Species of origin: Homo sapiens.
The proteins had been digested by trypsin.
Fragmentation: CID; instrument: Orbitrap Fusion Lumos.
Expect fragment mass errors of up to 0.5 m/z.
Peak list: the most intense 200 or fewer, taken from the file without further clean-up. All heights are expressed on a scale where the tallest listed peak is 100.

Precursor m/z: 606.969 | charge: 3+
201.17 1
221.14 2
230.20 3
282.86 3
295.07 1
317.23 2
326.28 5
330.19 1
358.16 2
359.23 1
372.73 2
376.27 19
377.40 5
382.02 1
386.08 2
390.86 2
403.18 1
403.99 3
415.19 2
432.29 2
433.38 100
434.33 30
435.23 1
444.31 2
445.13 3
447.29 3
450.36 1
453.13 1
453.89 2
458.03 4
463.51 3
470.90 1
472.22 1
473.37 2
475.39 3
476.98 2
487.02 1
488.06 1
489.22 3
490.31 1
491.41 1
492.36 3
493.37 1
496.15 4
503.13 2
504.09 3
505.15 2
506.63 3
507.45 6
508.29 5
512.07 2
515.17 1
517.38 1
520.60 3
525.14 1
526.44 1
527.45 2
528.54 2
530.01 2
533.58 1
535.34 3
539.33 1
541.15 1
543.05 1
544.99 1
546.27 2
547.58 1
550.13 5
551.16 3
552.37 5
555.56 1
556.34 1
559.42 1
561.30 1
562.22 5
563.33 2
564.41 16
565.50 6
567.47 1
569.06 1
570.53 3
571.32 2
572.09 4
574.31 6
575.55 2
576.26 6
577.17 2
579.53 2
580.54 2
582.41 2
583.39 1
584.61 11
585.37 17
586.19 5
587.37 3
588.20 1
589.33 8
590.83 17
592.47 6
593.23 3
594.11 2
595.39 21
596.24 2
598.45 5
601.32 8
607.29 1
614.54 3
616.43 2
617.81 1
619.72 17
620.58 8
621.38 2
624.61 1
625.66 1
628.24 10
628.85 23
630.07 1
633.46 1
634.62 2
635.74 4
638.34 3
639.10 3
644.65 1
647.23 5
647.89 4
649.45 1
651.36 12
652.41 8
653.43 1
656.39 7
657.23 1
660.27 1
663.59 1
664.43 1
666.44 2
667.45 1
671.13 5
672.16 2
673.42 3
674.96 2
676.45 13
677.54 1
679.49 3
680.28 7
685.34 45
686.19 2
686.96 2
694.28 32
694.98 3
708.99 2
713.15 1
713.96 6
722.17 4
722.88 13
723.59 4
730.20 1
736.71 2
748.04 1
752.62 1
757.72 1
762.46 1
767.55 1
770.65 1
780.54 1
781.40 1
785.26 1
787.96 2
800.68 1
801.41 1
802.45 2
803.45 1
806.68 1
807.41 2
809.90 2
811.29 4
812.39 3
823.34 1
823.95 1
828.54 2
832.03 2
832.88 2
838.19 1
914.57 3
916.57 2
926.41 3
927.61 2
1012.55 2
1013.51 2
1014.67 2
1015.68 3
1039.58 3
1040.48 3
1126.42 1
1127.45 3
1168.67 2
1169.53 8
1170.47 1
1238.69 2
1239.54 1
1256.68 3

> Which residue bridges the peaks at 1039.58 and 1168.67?
It works out to 129.09, which fits glutamate (E) (residue mass 129.04).

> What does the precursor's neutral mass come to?
1817.885 Da, calculated as (m/z − 1.00728) × 3.

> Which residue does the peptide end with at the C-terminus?
Lysine, symbol K.

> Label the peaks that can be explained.
376.27 = y1; 433.38 = y2; 564.41 = y3; 651.36 = y4; 585.37 = b5; 811.29 = b7; 926.41 = b8; 1039.58 = b9; 1168.67 = b10; 584.61 = b10^2+; 628.24 = b11^2+; 694.28 = b12^2+; 619.72 = b11-H2O^2+ or b11-NH3^2+; 601.32 = p-H2O^3+; 377.40 = y1 iso1; 434.33 = y2 iso1; 565.50 = y3 iso1; 586.19 = b5 iso1; 927.61 = b8 iso1

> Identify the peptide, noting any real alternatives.
1. NSDMHLLDLESMGK(+229.16) (near certain, 99%)

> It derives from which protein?
Rab GTPase-activating protein 1 (RABGAP1, Q9Y3P9), residues 359 to 372.

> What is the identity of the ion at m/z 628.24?
Identity of m/z 628.24: b11^2+ - the first 11 residues (NSDMHLLDLES), charge 2+.